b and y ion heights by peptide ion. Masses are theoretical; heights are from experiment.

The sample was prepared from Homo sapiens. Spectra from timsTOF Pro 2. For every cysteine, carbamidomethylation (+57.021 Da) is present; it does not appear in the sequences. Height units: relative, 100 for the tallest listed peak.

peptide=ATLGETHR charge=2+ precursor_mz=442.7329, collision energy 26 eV
312.1779 8 y(2)
413.2256 11 y(3)
542.2681 19 y(4)
599.2896 100 y(5)
712.3737 69 y(6)
813.4213 8 y(7)

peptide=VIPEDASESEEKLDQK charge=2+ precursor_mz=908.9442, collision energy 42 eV
390.1983 100 y(3)
631.3774 55 y(5)
760.4199 81 y(6)
841.3938 21 b(8)
976.4946 54 y(8)
1186.5110 50 b(11)
1192.5692 10 y(10)
1378.6333 69 y(12)
1427.6901 55 b(13)
1507.6758 34 y(13)
1604.7286 23 y(14)

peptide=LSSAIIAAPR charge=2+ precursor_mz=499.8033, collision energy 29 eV
272.1717 26 y(2)
343.2088 37 y(3)
414.2459 31 y(4)
472.2766 24 b(5)
527.3300 93 y(5)
585.3607 27 b(6)
640.4141 100 y(6)
711.4512 22 y(7)
798.4832 71 y(8)
885.5153 64 y(9)

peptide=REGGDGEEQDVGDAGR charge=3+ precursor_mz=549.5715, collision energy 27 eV
286.1510 38 b(2)
343.1725 44 b(3)
400.1939 40 b(4)
415.6674 78 b(8)^2
418.2045 36 y(4)
473.7149 44 y(9)^2
475.2260 100 y(5)
515.2208 24 b(5)
537.2101 94 b(10)^2
538.2361 72 y(10)^2
572.2423 47 b(6)
574.2944 29 y(6)
689.3213 89 y(7)
701.2849 61 b(7)
817.3799 27 y(8)
830.3275 92 b(8)
946.4225 39 y(9)
958.3861 6 b(9)
1073.4130 44 b(10)

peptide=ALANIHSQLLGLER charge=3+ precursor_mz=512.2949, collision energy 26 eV
474.2671 20 y(4)
474.7667 49 b(9)^2
483.2926 21 b(5)
526.7960 18 y(9)^2
583.3380 36 y(10)^2
587.3511 26 y(5)
640.3595 50 y(11)^2
675.8781 100 y(12)^2
700.4352 19 y(6)
707.3835 17 b(7)
732.4201 41 y(13)^2
828.4938 18 y(7)
835.4421 13 b(8)
915.5258 24 y(8)
948.5261 16 b(9)
1052.5847 5 y(9)

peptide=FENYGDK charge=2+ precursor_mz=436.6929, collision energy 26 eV
262.1397 10 y(2)
277.1183 7 b(2)
319.1612 17 y(3)
391.1612 15 b(3)
482.2245 37 y(4)
554.2245 2 b(4)
596.2675 100 y(5)
725.3101 69 y(6)
726.2729 6 b(6)

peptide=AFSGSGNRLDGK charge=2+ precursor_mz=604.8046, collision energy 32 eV
204.1343 22 y(2)
219.1128 44 b(2)
306.1448 32 b(3)
319.1612 15 y(3)
363.1663 31 b(4)
432.2453 19 y(4)
450.1983 4 b(5)
507.2198 17 b(6)
588.3464 26 y(5)
621.2627 4 b(7)
702.3893 8 y(6)
759.4108 52 y(7)
777.3638 15 b(8)
846.4428 13 y(8)
890.4479 19 b(9)
903.4643 49 y(9)
990.4963 100 y(10)
1005.4749 41 b(10)
1062.4963 22 b(11)
1137.5647 17 y(11)

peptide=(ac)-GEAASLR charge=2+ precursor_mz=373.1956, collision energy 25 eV
288.2030 8 y(2)
300.1190 6 b(3)
371.1561 8 b(4)
375.2350 8 y(3)
446.2722 100 y(4)
517.3093 69 y(5)
571.2722 43 b(6)
646.3519 24 y(6)

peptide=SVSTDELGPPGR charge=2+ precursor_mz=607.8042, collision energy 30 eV
274.1397 16 b(3)
329.1932 33 y(3)
426.2459 100 y(4)
483.2674 56 y(5)
490.2144 22 b(5)
596.3515 46 y(6)
619.2570 18 b(6)
725.3940 24 y(7)
732.3410 18 b(7)
789.3625 25 b(8)
840.4210 28 y(8)
886.4153 11 b(9)
941.4687 52 y(9)
983.4680 9 b(10)
1028.5007 89 y(10)
1040.4895 8 b(11)